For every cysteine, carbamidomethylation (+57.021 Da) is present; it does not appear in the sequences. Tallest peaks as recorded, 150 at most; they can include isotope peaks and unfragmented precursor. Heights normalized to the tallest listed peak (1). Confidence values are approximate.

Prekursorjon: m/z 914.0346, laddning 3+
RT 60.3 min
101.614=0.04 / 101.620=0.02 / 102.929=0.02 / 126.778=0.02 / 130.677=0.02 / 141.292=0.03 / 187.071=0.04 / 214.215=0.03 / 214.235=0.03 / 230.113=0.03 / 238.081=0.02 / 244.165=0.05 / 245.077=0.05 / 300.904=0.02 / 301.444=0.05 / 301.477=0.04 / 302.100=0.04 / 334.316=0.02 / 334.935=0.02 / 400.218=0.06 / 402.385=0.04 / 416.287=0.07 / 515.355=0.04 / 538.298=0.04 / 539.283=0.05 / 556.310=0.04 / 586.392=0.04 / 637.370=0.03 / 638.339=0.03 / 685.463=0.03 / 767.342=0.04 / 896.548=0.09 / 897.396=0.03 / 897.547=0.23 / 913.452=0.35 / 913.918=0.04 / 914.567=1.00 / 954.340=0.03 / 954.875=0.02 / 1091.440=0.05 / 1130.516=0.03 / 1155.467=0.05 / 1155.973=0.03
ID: DEGEGAGESDGAGDHPEPGQEMGDATPK, very likely, 90%
Molecular formula: C108H162N32O50S
Matched intensity: 11%
Bond coverage: 7 of 27
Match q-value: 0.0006
Observed mass: 2739.082 Da
Fragment assignments:
mz,ion
244.17,y2
245.08,b2
302.10,b3
897.40,y18^2
1091.44,y22^2
1130.52,y11
1155.47,y24^2
1155.97,y24^2 M+1

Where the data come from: Sample source (organism): Sus scrofa domesticus. Protease used: trypsin. Which instrument and fragmentation? Q Exactive HF and HCD.